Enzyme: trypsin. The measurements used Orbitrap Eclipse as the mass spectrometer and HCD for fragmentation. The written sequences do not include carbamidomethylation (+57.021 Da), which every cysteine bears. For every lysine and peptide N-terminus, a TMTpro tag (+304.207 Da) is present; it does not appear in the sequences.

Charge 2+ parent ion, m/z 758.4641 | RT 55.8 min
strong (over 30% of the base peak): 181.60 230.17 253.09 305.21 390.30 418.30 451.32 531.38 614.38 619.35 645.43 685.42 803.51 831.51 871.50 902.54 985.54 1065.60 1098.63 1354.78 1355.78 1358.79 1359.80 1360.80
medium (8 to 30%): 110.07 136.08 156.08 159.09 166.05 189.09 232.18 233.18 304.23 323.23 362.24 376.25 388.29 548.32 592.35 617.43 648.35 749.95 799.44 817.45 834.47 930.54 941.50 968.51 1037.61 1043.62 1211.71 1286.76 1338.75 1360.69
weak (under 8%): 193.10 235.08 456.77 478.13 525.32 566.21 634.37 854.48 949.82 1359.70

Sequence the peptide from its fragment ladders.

Precursor at m/z 758.4641 and 2+, hence neutral mass 1514.914 Da.

y series read C-terminus first; origin at water plus a proton (19.018):
y1 451.32: +432.30 = K(+304.21)
y2 614.38: +163.06 = Y
y3 685.42: +71.04 = A
y4 871.50: +186.08 = W
y5 985.54: +114.04 = N
y6 1098.63: +113.09 = L/I
MH+ - last y ion: 417.29 = L/I with the terminal +304.21

We read the b series from the N-terminus, starting from a proton (1.007):
b1 418.30: +417.29 = L/I with the terminal +304.21
b2 531.38: +113.08 = L/I
b3 645.43: +114.05 = N
b4 831.51: +186.08 = W
b5 902.54: +71.03 = A
b6 1065.60: +163.06 = Y
MH+ - H2O - last b ion: 432.31 = K(+304.21)

Peptide: LLNWAYK | calculated mass: 1514.911 Da. The masses do not tell L from I, so that choice is not read from the ladders.

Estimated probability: 99%
Peaks accounted for:
m/z 451.32: y1 +K
m/z 614.38: y2 +Y
m/z 685.42: y3 +A
m/z 871.50: y4 +W
m/z 985.54: y5 +N
m/z 1098.63: y6 +L
m/z 418.30: b1 +L
m/z 531.38: b2 +L
m/z 645.43: b3 +N
m/z 831.51: b4 +W
m/z 902.54: b5 +A
m/z 1065.60: b6 +Y
m/z 968.51: y5-17
m/z 390.30: a1
m/z 617.43: a3
m/z 803.51: a4
m/z 1037.61: a6
m/z 749.95: parent-17^2
m/z 136.08: imm(Y)
m/z 159.09: imm(W)
m/z 305.21: cleaved tag